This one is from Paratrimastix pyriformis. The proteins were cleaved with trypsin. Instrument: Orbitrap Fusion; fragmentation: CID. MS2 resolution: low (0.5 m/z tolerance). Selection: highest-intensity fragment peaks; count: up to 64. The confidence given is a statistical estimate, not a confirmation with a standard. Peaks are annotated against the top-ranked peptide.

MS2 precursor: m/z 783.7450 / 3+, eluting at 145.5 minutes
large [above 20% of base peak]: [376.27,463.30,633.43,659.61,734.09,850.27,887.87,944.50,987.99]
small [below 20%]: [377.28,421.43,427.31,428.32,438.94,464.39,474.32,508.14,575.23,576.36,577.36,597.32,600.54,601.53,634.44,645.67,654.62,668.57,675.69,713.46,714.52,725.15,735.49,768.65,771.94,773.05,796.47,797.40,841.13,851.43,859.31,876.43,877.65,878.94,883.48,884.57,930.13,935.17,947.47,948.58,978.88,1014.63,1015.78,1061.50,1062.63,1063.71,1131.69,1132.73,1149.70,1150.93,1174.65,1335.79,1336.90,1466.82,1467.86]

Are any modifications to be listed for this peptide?
Yes. Mods: a TMT 6/10/11-plex tag on the N-terminus and a TMT 6/10/11-plex tag on K17.

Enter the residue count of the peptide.
The peptide is 17 residues long.

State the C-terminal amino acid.
Lysine (K).

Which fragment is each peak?
ion	m/z
y1	376.27
y2	463.30
y3	576.36
y4	633.43
y5	796.47
y6	883.48
y7	1014.63
b5	713.46
b6	876.43
b7	947.47
b8	1062.63
b9	1149.70
b10	1335.79
b10++	668.57
b11	1466.82
b11++	734.09
b14++	887.87
b10-H2O++	659.61
b12-H2O++	768.65
y1 13C	377.28
y2 13C	464.39
y3 13C	577.36
y4 13C	634.44
b5 13C	714.52
y5 13C	797.40
y6 13C	884.57
b7 13C	948.58
y7 13C	1015.78
b8 13C	1063.71
b10 13C	1336.90

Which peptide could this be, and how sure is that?
[TMT6plex]-GVDVIYADSWMSYGISK[TMT6plex]
How sure: 99%
Next best: none in contention